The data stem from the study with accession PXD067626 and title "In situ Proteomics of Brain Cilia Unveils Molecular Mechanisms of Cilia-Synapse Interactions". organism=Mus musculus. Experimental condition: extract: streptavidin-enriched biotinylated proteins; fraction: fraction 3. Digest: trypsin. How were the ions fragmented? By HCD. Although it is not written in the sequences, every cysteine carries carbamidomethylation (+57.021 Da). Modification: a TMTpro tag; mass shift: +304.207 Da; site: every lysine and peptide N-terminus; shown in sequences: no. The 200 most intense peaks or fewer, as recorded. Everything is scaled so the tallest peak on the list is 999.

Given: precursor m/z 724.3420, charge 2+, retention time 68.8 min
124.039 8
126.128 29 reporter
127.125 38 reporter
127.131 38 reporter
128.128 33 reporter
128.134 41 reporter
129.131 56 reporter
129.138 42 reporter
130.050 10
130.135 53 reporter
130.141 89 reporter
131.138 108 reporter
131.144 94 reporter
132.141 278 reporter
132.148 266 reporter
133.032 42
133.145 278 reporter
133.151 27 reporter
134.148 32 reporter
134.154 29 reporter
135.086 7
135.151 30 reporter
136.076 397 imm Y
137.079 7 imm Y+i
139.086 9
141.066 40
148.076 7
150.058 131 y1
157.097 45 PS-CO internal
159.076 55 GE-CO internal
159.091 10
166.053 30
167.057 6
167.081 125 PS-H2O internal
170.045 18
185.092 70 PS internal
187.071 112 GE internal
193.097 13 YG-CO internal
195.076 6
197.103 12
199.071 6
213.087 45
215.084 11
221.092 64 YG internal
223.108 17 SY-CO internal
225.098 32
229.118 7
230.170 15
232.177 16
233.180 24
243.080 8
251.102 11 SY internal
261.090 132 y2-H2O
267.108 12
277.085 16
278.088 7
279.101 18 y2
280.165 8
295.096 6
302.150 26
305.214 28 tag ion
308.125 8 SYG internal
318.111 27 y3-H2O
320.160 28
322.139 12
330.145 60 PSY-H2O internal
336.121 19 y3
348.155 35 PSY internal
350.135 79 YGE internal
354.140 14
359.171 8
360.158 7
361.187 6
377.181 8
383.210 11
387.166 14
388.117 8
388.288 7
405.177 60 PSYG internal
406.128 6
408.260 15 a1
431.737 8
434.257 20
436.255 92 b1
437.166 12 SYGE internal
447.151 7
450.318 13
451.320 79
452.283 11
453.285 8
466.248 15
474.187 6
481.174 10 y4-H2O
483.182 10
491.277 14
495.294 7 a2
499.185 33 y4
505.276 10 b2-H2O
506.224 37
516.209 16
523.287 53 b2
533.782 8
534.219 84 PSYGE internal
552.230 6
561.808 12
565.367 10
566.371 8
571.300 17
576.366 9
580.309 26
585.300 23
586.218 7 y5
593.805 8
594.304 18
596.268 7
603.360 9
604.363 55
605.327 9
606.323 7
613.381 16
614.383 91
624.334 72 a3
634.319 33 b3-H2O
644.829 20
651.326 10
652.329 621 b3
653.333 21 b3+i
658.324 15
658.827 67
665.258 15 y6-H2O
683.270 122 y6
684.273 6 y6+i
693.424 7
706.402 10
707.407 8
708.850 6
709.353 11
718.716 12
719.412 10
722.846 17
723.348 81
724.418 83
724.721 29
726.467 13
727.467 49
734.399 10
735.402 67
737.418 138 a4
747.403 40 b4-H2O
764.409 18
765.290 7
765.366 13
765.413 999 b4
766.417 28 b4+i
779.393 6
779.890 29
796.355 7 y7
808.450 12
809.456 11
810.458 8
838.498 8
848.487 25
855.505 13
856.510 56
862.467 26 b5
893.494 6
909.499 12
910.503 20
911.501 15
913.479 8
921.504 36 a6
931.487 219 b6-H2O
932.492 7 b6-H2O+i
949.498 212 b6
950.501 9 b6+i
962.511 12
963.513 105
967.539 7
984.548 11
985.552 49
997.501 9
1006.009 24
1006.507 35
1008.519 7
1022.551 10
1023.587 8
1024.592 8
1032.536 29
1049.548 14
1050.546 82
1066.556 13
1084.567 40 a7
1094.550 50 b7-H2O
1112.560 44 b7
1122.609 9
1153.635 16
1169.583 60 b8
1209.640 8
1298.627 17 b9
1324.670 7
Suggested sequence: MSELPSYGEM
Confidence in the match: 0.99
Runners-up: none in contention
Modifications: only the fixed ones | Molecular formula: C56[13C]7H99N11[15N]2O21S2 | Calculated mass: 1446.6695 Da | Backbone bonds with an ion: 9 of 9 | Source protein: EH domain-binding protein 1 (Ehbp1, Q69ZW3) | Position in protein: 885-894 | Observed mass: 1446.669 Da | Peptide ends: one end was not made by the enzyme | Stretches of unproven order: none